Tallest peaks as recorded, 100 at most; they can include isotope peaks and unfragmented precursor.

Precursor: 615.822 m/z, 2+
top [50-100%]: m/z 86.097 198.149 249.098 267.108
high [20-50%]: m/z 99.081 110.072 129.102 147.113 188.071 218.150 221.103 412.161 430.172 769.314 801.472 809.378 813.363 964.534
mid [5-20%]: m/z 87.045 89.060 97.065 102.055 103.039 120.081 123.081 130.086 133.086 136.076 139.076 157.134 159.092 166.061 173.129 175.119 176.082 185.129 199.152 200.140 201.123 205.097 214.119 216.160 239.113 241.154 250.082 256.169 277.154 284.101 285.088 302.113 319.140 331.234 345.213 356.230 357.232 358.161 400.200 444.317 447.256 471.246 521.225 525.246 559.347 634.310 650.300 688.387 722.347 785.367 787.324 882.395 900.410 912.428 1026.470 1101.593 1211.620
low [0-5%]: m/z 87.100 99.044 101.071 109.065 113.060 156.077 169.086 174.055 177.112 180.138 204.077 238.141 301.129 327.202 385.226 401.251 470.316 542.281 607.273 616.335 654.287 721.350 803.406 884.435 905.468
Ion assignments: 147.11 is y1 +K, 218.15 is y2 +A, 331.23 is y3 +L, 444.32 is y4 +I, 559.35 is y5 +D, 688.39 is y6 +E, 801.47 is y7 +L, 964.53 is y8 +Y, 1101.59 is y9 +H, 267.11 is b2 +EH, 430.17 is b3 +Y, 787.32 is b6 +LED, 900.41 is b7 +I, 129.10 is y1-H2O, 130.09 is y1-NH3, 200.14 is y2-H2O, 201.12 is y2-NH3, 249.10 is b2-H2O, 412.16 is b3-H2O, 525.25 is b4-H2O, 654.29 is b5-H2O, 769.31 is b6-H2O, 882.40 is b7-H2O, 102.06 is a1, 239.11 is a2, 157.13 is int LA-CO, 185.13 is int LA, 277.15 is int YL, 301.13 is int HY, 358.16 is int LED, 471.25 is int LEDI, 521.23 is int YLED, 86.10 is imm(L/I), 110.07 is imm(H), 136.08 is imm(Y), 87.10 is imm(L/I) M+1
Peptide: EHYLEDILAK - very high
Modifications: none; Intensity explained: 51%; Bond coverage: 9 of 9; Neutral mass: 1229.629 Da; Order not fixed by the main ion series: none

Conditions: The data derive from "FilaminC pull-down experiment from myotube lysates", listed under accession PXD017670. Organisms in this study: Homo sapiens and Mus musculus. Pull-down study testing whether FILIP1 and other myotube proteins bind differently to two filamin C (FLNc) fragments. His-tagged FLNc domains 1-3 and domains 18-21 on Ni-NTA beads were used as bait in lysates of differentiated mouse C2 myotubes, with empty beads as control; one gel band per lane was analysed. Conditions of this sample: strain: C2 myotubes; material: myotube lysate pull-down eluate (gel band). The proteins underwent trypsin digestion. MS instrument: Q Exactive. Multiply charged fragments may be listed at their singly charged m/z, since the data were charge-deconvoluted.